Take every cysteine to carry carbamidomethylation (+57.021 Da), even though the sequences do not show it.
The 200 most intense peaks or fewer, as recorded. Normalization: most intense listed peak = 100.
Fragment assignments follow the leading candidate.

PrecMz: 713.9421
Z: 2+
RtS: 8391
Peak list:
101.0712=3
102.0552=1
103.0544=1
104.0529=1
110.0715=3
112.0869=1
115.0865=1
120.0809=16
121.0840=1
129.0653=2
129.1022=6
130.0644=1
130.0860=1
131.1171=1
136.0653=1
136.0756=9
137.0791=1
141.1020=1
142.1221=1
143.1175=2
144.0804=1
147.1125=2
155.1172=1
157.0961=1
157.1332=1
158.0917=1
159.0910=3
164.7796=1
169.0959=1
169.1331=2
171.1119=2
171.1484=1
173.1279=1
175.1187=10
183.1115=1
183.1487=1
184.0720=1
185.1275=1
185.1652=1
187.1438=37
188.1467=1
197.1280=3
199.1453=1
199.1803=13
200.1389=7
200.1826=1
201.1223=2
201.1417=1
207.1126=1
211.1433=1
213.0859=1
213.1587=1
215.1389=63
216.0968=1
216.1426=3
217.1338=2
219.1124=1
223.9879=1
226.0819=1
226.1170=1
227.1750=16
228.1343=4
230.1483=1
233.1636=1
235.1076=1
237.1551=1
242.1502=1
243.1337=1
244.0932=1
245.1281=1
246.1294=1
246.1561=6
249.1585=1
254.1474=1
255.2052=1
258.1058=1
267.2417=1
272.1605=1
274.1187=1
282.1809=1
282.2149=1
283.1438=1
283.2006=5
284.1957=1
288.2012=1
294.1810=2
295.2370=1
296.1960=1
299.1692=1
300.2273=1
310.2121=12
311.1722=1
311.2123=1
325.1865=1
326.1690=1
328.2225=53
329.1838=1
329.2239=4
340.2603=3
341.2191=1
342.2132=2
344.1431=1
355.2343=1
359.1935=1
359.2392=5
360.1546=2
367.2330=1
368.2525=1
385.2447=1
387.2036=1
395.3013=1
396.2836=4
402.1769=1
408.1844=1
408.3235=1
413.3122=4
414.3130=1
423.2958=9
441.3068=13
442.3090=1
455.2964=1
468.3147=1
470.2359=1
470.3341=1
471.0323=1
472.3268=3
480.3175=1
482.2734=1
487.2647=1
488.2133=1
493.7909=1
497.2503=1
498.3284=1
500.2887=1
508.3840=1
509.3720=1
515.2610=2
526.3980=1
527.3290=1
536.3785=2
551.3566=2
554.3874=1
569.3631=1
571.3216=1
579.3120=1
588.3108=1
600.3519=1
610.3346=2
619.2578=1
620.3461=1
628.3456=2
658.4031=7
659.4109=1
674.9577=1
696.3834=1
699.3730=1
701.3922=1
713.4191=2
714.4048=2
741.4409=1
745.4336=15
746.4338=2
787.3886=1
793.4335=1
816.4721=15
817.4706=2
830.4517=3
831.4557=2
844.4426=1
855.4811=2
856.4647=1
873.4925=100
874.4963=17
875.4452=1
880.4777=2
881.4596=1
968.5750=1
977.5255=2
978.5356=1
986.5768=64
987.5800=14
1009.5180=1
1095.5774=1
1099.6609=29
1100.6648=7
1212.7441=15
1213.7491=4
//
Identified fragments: 175.1187 = y1 +R | 246.1561 = y2 +A | 359.2392 = y3 +L | 472.3268 = y4 +I | 658.4031 = y5 +W | 745.4336 = y6 +S | 816.4721 = y7 +A | 873.4925 = y8 +G | 986.5768 = y9 +L | 493.7909 = y9^2 | 1099.6609 = y10 +L | 1212.7441 = y11 +L | 215.1389 = b2 +TL | 328.2225 = b3 +L | 441.3068 = b4 +L | 554.3874 = b5 +L | 158.0917 = y1-NH3 | 342.2132 = y3-NH3 | 455.2964 = y4-NH3 | 855.4811 = y8-H2O | 856.4647 = y8-NH3 | 968.5750 = y9-H2O | 197.1280 = b2-H2O | 310.2121 = b3-H2O | 423.2958 = b4-H2O | 536.3785 = b5-H2O | 187.1438 = a2 | 300.2273 = a3 | 413.3122 = a4 | 526.3980 = a5 | 101.0712 = int GA-CO | 129.0653 = int GA | 143.1175 = int LG-CO | 157.1332 = int LA-CO | 171.1119 = int LG | 185.1275 = int LA | 199.1803 = int LL-CO | 216.0968 = int GAS | 227.1750 = int LL | 242.1502 = int LGA | 274.1187 = int SW | 284.1957 = int LLG | 329.1838 = int LGAS | 340.2603 = int LLL | 355.2343 = int LLGA | 387.2036 = int SWI | 402.1769 = int GASW | 500.2887 = int SWIL | 112.0869 = imm(R-NH3) | 159.0910 = imm(W) | 188.1467 = a2 iso1 | 200.1826 = int LL-CO iso1 | 216.1426 = b2 iso1 | 311.2123 = b3-H2O iso1 | 329.2239 = b3 iso1 | 414.3130 = a4 iso1 | 442.3090 = b4 iso1 | 659.4109 = y5 iso1 | 746.4338 = y6 iso1 | 817.4706 = y7 iso1 | 874.4963 = y8 iso1 | 987.5800 = y9 iso1 | 1100.6648 = y10 iso1 | 1213.7491 = y11 iso1
Candidates:
  TLLLLGASWILAR, 0.99
Modifications: none
Chemical formula: C68H115N17O16
Theoretical neutral mass: 1425.8708 Da
Error: -0.8 ppm
Explained intensity: 78%
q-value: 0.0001
From protein: Leukotriene-B4 omega-hydroxylase 3 (Cyp4f14, Q9EP75)
Order not fixed by the main ion series: T1-L2

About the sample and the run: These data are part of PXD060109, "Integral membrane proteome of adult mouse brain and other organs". The sample was obtained from Mus musculus. Label-free quantitative proteomics of integral membrane fractions from brain and other organs of adult wild-type mice, used to compare the abundance of calcium transport systems (PMCA, NCX, SERCA) across tissues. There is one run per tissue. The sample was digested using trypsin.